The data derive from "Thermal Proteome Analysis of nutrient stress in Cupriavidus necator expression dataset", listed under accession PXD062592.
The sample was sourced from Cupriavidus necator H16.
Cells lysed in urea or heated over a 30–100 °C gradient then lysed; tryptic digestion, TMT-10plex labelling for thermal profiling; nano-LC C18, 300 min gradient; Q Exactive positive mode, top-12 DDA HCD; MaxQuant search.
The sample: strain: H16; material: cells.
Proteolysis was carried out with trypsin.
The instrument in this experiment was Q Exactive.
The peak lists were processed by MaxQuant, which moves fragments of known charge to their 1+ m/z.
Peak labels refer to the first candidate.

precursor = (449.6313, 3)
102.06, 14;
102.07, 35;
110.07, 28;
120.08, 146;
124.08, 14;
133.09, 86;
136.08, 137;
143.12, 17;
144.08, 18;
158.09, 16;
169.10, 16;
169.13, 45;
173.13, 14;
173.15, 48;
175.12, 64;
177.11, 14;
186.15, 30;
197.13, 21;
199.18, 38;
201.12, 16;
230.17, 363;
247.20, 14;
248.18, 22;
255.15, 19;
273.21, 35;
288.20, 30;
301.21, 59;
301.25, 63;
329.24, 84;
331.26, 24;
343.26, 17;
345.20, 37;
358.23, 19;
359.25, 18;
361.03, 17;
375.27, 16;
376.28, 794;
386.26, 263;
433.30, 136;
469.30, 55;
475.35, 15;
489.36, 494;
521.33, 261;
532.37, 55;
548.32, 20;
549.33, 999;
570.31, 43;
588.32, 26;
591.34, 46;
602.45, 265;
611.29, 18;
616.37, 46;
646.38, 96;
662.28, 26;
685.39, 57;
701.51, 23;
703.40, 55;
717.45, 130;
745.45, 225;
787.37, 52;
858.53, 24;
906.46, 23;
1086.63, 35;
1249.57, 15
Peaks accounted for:
- y1, 376.28
- y2, 489.36
- y3, 602.45
- y4, 701.51
- b1, 329.24
- b2, 386.26
- b3, 549.33
- b4, 646.38
- b5, 745.45
- b6, 858.53
- y1-NH3, 359.25
- a1, 301.25
- a3, 521.33
- a5, 717.45
- PV-CO internal, 169.13
- PV internal, 197.13
- imm. Y, 136.08
- whole tag, 230.17
Hits:
- [TMT6plex]-VGYPVIIK[TMT6plex]: very high, 99%
PTMs: a TMT 6/10/11-plex tag on the N-terminus and a TMT 6/10/11-plex tag on K8
Elemental formula: C60[13C]8H113N11[15N]2O14
Intensity explained: 72%
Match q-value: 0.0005
Observed mass: 1345.872 Da
Order taken from the database: none